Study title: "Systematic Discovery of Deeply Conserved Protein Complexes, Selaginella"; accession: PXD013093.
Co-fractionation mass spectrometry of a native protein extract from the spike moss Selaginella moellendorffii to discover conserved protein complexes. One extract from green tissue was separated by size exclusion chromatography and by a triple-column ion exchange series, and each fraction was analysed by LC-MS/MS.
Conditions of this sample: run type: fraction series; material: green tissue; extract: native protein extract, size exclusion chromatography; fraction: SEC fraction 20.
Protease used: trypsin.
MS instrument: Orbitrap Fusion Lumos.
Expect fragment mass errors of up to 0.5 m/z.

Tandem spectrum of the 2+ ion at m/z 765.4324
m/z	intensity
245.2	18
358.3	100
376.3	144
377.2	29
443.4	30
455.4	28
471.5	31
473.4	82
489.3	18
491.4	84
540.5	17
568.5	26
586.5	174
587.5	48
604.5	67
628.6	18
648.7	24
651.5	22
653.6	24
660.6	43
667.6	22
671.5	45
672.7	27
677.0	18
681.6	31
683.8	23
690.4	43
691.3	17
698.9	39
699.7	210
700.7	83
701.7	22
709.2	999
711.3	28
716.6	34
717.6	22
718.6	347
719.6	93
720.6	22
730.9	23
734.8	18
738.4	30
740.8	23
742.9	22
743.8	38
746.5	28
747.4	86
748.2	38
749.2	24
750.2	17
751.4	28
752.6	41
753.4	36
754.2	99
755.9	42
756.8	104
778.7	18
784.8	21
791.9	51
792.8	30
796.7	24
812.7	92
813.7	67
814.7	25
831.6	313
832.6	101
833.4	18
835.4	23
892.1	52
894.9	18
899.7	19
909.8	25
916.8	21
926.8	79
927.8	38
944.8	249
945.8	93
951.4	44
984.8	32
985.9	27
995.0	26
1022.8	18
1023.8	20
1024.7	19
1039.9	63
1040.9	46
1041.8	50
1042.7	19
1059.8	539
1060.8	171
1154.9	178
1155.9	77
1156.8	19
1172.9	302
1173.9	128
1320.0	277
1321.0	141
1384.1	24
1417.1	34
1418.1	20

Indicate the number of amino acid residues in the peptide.
It contains 14 residues.

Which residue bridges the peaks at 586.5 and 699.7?
The residue matching the gap of 113.2 is leucine or isoleucine (L/I), residue mass 113.1.

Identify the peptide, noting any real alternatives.
IPFLDLLNIDTGAK, very high, 99%

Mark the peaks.
- 358.3: b3 or y4-18
- 376.3: y4
- 377.2: y4 M+1
- 443.4: a4
- 471.5: b4
- 473.4: y5-18
- 491.4: y5
- 568.5: b5-18
- 586.5: b5
- 604.5: y6
- 660.6: y12(2+)
- 671.5: a6
- 681.6: b6-18
- 699.7: b6
- 700.7: b6 M+1
- 709.2: y13(2+)
- 718.6: y7
- 719.6: y7 M+1
- 756.8: precursor-18(2+)
- 812.7: b7
- 831.6: y8
- 832.6: y8 M+1
- 944.8: y9
- 945.8: y9 M+1
- 1022.8: b9-17
- 1039.9: b9
- 1040.9: b9 M+1
- 1041.8: y10-18
- 1059.8: y10
- 1060.8: y10 M+1
- 1154.9: b10
- 1172.9: y11
- 1173.9: y11 M+1
- 1320.0: y12
- 1321.0: y12 M+1